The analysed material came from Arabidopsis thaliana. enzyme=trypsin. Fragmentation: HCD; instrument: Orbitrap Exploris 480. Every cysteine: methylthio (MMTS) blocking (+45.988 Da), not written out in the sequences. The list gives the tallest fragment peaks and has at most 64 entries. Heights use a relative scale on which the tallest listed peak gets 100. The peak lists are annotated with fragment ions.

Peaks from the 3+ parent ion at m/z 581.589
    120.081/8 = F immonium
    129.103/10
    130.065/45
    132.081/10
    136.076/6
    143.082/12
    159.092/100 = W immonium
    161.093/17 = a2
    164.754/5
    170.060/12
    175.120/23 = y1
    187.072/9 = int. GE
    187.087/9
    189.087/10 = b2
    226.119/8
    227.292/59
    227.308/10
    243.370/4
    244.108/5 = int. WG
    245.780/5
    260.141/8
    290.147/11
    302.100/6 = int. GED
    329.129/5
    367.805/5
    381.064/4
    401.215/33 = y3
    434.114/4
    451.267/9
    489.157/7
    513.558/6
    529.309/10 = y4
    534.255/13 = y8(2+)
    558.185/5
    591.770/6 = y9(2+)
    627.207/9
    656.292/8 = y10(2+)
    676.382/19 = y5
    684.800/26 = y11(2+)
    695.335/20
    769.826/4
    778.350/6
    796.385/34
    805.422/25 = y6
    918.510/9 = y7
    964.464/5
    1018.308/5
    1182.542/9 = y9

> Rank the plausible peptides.
STWGEDCLEFKPER
ID confidence: 99%

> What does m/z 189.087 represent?
The ion observed at m/z 189.087 is b2. It represents the first 2 residues (ST), charge 1+.